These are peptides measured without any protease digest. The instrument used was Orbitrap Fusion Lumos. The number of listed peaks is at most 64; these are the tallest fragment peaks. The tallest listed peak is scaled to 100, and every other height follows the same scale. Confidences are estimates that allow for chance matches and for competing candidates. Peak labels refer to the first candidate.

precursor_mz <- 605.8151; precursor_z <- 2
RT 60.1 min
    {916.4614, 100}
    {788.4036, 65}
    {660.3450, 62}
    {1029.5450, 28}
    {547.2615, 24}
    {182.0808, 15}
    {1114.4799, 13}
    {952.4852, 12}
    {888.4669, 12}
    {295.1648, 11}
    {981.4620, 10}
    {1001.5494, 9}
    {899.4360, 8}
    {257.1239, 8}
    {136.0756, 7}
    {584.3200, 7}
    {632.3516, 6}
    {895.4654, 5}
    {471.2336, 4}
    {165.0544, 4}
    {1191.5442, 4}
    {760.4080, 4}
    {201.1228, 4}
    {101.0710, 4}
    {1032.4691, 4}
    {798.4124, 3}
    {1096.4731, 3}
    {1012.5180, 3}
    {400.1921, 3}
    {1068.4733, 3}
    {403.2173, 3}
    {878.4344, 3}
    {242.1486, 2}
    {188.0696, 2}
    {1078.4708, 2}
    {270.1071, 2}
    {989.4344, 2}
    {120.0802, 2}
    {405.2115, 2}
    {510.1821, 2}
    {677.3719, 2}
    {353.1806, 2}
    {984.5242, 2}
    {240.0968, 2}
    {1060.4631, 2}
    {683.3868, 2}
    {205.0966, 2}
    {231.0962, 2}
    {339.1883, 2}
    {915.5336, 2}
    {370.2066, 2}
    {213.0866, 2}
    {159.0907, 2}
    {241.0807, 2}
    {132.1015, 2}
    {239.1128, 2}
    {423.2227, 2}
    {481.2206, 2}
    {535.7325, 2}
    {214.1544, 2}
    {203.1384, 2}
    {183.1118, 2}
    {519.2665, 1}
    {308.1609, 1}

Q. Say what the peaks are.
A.
m/z 182.0808: y1 +Y
m/z 295.1648: y2 +L
m/z 423.2227: y3 +Q
m/z 400.1921: b3 +REN
m/z 547.2615: b4 +F
m/z 660.3450: b5 +L
m/z 788.4036: b6 +Q
m/z 916.4614: b7 +Q
m/z 1029.5450: b8 +L
m/z 405.2115: y3-H2O
m/z 899.4360: b7-NH3
m/z 1012.5180: b8-NH3
m/z 519.2665: a4
m/z 632.3516: a5
m/z 760.4080: a6
m/z 888.4669: a7
m/z 1001.5494: a8
m/z 214.1544: int LQ-CO
m/z 242.1486: int LQ
m/z 257.1239: int QQ
m/z 370.2066: int LQQ
m/z 101.0710: immonium Q
m/z 120.0802: immonium F
m/z 136.0756: immonium Y

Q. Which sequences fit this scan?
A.
- RENFLQQLY [99%]

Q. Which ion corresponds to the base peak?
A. At m/z 916.4614 the ion is b7, which denotes the first 7 residues (RENFLQQ), charge 1+.